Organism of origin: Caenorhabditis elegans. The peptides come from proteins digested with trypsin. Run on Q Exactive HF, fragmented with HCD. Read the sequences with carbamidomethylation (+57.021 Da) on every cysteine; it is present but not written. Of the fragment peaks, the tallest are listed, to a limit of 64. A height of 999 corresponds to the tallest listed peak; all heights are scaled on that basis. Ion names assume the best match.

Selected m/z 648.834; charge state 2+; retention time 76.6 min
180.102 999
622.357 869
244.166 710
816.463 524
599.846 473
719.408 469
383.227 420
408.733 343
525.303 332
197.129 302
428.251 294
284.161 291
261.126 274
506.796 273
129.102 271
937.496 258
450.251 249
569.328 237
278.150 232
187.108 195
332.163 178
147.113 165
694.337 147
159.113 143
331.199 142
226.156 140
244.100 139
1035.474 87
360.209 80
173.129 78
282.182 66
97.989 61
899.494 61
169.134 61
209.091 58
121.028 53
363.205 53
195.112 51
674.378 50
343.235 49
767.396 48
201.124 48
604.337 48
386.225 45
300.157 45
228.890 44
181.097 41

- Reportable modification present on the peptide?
  Yes, report phosphorylation on T4.

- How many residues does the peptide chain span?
  Number of residues: 12.

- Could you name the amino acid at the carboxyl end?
  That is lysine (K).

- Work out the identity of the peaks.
  y6 at 622.357; y8 at 816.463; p-H3PO4²⁺ at 599.846; y7 at 719.408; b4-H3PO4 at 383.227; y8²⁺ at 408.733; y5 at 525.303; y4 at 428.251; y10-H3PO4²⁺ at 506.796; y1-H2O at 129.102; y9-H3PO4²⁺ at 450.251; b2 at 187.108; y1 at 147.113; a2 at 159.113; y3 at 331.199; y7²⁺ at 360.209; int SL-CO at 173.129; b3-H2O at 282.182; y9-H3PO4 at 899.494; int PP at 195.112; int SL at 201.124

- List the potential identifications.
  VSLT[+79.9663]PPPPPPSK
Confidence: probable
Also possible: none in contention

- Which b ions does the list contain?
  b2.

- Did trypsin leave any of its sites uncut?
  No missed sites.

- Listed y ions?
  y1, y3, y4, y5, y6, y7 and y8.

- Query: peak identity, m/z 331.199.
  m/z 331.199 is identified as y3, representing the last 3 residues (PSK), charge 1+.